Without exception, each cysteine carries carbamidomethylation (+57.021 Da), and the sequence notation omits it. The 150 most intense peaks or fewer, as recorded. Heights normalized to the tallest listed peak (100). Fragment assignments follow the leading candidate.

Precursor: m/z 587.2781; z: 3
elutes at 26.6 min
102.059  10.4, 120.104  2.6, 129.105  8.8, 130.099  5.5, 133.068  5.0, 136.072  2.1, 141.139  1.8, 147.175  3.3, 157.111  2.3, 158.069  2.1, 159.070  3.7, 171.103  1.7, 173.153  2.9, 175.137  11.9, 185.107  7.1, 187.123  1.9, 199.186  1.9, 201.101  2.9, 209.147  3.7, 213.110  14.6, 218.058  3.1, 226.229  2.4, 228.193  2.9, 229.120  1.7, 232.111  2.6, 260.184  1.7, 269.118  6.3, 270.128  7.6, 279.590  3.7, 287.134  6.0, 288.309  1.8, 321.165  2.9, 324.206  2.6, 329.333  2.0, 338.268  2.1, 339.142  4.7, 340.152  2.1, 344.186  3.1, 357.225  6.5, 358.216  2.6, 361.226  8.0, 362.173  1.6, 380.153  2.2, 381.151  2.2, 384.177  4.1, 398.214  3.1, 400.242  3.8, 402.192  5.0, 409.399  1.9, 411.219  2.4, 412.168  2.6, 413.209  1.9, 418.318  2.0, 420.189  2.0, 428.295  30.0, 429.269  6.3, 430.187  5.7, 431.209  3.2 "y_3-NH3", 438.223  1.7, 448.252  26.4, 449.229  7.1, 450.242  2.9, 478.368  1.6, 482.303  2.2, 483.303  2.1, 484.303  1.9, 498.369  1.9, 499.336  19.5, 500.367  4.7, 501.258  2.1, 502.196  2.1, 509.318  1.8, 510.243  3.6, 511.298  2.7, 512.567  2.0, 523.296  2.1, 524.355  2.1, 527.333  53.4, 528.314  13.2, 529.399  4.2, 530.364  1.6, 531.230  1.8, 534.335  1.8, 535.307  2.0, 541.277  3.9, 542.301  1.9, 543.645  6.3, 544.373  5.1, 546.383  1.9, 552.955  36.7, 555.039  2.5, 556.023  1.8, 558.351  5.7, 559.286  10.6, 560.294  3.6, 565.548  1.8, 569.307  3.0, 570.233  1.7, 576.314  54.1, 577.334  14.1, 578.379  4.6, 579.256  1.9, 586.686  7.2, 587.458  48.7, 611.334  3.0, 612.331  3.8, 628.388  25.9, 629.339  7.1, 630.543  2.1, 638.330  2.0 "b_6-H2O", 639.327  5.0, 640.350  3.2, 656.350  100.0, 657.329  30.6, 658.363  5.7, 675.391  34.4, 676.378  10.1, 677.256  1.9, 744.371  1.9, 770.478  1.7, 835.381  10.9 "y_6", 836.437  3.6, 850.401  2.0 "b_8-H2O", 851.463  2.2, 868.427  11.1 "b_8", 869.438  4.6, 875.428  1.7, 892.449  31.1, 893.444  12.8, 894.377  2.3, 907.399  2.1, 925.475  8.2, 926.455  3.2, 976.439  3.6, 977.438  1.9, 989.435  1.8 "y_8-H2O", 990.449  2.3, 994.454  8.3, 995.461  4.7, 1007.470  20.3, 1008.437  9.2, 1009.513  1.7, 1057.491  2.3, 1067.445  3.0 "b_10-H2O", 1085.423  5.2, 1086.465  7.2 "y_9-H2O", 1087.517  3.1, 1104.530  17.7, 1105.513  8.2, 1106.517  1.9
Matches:
* RAEAVEPDGCVQSWR: 0.60
* none of these: 0.40
Observed mass: 1758.812 Da

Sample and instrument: Sample conditions: run type: standard. The technique used to fragment the peptides was HCD. Material: synthetic peptides.